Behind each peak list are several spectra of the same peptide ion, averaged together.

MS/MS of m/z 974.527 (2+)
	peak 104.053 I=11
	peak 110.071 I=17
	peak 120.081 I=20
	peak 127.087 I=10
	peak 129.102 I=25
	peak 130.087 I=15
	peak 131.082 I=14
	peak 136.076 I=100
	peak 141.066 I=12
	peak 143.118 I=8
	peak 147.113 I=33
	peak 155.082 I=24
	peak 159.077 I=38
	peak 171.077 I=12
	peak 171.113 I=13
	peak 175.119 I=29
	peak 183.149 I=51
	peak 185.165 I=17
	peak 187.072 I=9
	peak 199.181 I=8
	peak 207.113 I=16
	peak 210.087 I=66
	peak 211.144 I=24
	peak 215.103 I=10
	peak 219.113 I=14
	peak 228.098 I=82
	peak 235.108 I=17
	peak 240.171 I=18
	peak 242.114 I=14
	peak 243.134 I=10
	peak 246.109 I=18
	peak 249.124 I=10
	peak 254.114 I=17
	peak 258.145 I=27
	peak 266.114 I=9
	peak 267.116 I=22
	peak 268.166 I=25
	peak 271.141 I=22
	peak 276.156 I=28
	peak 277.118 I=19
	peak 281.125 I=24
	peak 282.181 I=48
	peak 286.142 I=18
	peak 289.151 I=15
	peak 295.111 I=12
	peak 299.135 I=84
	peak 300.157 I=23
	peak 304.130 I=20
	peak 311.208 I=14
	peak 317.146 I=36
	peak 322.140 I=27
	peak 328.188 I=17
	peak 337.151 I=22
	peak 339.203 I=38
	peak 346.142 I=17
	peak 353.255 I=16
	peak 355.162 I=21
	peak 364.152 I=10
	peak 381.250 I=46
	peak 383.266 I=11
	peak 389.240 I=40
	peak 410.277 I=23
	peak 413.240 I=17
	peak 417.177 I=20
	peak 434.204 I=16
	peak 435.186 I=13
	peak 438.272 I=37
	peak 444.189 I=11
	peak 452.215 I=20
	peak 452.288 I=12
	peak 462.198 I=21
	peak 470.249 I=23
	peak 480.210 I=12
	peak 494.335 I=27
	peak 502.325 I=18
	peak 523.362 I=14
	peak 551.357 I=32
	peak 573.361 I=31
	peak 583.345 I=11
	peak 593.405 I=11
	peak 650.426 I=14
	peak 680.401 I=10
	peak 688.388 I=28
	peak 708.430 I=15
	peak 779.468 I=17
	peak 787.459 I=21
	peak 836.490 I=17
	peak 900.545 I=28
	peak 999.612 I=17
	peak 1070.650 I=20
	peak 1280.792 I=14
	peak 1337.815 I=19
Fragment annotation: 147.113 is y1, 276.156 is y2, 389.240 is y3, 502.325 is y4, 573.361 is y5, 688.388 is y6, 787.459 is y7, 900.545 is y8, 999.612 is y9, 1070.650 is y10, 1280.792 is y12, 1337.815 is y13, 159.077 is b2, 246.109 is b3, 317.146 is b4, 480.210 is b5, 129.102 is y1-H2O, 130.087 is y1-NH3, 258.145 is y2-H2O, 141.066 is b2-H2O, 228.098 is b3-H2O, 299.135 is b4-H2O, 462.198 is b5-H2O, 131.082 is a2, 289.151 is a4, 452.215 is a5, 268.166 is int. GPI, 282.181 is int. PIA, 286.142 is int. VDA, 300.157 is int. DAI, 304.130 is int. SAY-H2O, 322.140 is int. SAY, 328.188 is int. LVD, 339.203 is int. GPIA, 381.250 is int. PIAV, 383.266 is int. AVLV, 413.240 is int. DAII, 494.335 is int. PIAVL, 593.405 is int. PIAVLV, 104.053 is Imm-M, 136.076 is Imm-Y
Top hit: GTSAYMGPIAVLVDAIIEK
How sure: very high
Also possible: nothing close
PTMs: none; Protein: PTS system galactitol-specific EIIC component (gatC, P69831); Protein positions: 182-200; Organism: Escherichia coli; Residues the ladder does not order: G1-T2, P8-I9

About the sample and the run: This sample is of Escherichia coli origin. The experiment used HCD for fragmentation.